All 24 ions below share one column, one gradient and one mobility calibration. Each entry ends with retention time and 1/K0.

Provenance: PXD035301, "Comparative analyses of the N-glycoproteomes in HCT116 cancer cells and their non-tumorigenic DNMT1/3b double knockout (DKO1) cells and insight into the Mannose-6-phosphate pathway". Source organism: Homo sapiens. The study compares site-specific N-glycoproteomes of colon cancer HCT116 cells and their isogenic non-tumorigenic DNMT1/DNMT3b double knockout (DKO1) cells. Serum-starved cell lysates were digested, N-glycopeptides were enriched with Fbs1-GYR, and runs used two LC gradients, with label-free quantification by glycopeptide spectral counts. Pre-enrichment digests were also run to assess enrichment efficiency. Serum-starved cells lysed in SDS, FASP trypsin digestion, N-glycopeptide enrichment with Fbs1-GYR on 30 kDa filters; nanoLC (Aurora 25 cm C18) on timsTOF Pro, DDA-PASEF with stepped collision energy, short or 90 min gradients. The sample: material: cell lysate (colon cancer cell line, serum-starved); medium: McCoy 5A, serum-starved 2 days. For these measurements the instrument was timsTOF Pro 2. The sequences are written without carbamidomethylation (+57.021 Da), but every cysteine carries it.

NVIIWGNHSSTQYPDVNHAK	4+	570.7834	23.3	0.848
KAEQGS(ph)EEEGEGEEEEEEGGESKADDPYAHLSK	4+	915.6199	17.8	1.028
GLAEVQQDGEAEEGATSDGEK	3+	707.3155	18.9	0.935
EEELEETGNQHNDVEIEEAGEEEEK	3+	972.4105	22.3	0.980
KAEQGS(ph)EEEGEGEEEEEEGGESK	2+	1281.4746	10.2	1.199
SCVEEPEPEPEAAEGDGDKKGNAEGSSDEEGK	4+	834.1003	14.0	0.987
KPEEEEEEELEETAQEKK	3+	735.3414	16.5	0.954
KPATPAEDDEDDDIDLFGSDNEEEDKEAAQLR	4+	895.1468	31.7	1.026
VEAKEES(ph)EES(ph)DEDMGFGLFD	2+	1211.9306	50.6	1.232
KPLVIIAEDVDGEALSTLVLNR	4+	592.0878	48.7	0.877
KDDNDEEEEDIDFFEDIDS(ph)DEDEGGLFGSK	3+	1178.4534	49.5	1.108
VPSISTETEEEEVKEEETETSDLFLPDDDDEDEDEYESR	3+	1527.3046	43.2	1.232
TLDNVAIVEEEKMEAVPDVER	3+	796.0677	35.8	1.034
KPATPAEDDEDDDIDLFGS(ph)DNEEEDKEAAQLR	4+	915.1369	34.1	1.085
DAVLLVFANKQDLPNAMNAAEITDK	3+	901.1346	45.0	1.048
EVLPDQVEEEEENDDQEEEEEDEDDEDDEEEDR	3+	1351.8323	29.4	1.126
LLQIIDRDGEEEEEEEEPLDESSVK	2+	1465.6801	33.3	1.370
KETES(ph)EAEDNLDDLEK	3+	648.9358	23.7	0.831
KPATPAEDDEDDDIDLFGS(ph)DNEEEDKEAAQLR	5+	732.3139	34.1	0.951
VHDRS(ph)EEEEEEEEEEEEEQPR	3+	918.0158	14.0	0.948
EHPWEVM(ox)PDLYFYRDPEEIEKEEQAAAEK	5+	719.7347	38.9	0.950
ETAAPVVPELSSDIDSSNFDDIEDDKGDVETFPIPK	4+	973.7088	47.5	1.083
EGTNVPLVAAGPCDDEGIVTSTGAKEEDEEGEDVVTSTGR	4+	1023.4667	35.3	1.184
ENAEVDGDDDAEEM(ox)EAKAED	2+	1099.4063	16.3	1.154